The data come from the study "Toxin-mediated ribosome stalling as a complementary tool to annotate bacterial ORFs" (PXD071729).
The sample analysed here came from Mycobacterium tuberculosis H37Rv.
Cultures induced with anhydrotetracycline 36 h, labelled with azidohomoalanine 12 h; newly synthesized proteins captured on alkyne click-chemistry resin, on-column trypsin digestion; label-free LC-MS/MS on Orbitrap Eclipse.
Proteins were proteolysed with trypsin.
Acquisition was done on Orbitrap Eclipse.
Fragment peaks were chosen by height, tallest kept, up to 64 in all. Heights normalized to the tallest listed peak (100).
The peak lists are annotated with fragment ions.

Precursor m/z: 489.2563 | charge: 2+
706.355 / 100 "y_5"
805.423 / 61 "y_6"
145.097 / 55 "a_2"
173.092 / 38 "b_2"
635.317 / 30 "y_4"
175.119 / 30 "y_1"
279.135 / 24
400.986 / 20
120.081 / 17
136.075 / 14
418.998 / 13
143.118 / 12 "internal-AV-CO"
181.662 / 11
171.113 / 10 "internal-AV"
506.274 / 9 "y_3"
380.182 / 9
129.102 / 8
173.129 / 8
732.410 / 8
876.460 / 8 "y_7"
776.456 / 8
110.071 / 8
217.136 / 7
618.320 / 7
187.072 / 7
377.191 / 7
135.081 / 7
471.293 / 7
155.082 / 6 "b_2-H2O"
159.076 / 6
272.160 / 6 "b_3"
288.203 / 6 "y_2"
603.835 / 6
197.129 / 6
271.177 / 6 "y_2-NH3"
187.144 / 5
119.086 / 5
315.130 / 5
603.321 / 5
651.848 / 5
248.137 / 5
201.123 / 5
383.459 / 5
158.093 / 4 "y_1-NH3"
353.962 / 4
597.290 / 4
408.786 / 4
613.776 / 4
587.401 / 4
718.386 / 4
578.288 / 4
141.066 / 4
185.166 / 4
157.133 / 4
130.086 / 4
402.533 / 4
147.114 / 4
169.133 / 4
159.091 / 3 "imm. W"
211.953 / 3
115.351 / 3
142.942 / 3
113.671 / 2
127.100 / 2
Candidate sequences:
* TAVAEW(+31.99)LR (0.90)
Modified residues: dioxidation on W6 | Formula: C43H68N12O14 | Theoretical neutral mass: 976.4978 Da | Precursor error: +0.3 ppm | Share of listed intensity explained: 55% | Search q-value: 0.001 | From protein: Putative S-adenosyl-L-methionine-dependent methyltransferase Rv3767c (Rv3767c, P9WFH5) | Position in protein: 264-271 | Taxon: Mycobacterium tuberculosis | Observed mass: 976.498 Da | Stretches of unproven order: none